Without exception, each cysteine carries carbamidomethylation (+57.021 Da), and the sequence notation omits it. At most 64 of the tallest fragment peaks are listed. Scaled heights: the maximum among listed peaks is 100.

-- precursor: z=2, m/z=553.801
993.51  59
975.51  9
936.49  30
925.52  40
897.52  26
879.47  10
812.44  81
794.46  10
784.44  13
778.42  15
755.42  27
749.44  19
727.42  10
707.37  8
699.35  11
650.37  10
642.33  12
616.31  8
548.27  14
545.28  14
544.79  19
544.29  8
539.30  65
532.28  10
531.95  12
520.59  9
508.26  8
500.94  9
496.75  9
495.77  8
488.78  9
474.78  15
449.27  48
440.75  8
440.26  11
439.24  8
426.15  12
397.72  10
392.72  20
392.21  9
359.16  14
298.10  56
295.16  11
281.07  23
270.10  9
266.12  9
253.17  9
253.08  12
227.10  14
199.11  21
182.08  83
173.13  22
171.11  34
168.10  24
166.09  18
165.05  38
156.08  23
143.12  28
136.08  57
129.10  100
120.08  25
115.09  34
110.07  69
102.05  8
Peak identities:
y_1 182.08
y_2 295.16
y_7 778.42
y_8 879.47
y_9 936.49
y_10 993.51
b_2 171.11
b_8 755.42
b_9 812.44
b_10 925.52
y_10-H2O 975.51
b_9-H2O++ 397.72
a_2 143.12
a_8 727.42
a_9 784.44
a_10 897.52
precursor-H2O++ 544.79
Y immonium 136.08
Interpretation: LGGTARAQGLY 99%
PTMs: none
Formula: C48H79N15O15
Calculated mass: 1105.5880 Da
Backbone bonds with an ion: 7 of 10
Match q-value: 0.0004
Organism: Homo sapiens
Neutral mass: 1105.587 Da

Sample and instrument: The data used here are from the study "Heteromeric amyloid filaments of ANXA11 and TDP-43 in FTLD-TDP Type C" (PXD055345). The sample was prepared from Homo sapiens. The sample: material: prefrontal cortex, sarkosyl-insoluble filament extract; clinical group: FTLD-TDP type C; extract: sarkosyl-insoluble, chymotrypsin digest; fraction: 3. The peptides come from proteins digested with chymotrypsin. Recorded with HCD fragmentation (instrument: Q Exactive Plus).